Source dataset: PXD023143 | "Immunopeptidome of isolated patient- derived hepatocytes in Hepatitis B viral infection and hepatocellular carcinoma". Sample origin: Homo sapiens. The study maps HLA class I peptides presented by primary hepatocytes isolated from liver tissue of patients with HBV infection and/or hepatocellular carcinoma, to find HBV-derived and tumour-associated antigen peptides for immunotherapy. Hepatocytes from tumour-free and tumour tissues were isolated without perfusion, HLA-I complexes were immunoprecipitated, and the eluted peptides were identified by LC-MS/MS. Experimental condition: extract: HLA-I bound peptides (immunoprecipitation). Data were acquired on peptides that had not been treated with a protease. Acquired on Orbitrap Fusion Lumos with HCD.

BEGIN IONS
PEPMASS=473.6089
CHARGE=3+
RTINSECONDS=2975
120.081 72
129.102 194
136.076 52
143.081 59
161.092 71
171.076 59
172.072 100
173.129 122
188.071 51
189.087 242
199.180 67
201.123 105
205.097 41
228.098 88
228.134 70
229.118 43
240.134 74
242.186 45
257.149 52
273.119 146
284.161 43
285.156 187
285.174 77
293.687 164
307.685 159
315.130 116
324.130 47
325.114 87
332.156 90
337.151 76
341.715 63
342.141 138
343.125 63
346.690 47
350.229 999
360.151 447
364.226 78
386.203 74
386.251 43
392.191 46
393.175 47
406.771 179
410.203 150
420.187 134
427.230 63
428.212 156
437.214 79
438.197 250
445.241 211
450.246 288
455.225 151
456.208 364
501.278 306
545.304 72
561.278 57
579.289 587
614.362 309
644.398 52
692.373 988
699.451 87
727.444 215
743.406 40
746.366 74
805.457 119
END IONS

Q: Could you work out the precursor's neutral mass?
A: It is 1417.805 Da, since (m/z − 1.00728) × 3 gives that value.

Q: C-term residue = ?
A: That is phenylalanine (F).

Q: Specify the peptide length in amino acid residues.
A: It has 11 residues.

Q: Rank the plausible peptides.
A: RTKDLIIEQRF (prob. 99%)

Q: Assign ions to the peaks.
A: 120.081 (Imm-F); 307.685 (b5²⁺); 346.690 (y5²⁺); 364.226 (b6²⁺); 386.251 (b3); 450.246 (y3); 501.278 (b4); 561.278 (y4-H2O); 579.289 (y4); 614.362 (b5); 692.373 (y5); 699.451 (a6); 727.444 (b6); 805.457 (y6)

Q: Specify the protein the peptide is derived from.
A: Vigilin (HDLBP, Q00341), residues 508 to 518.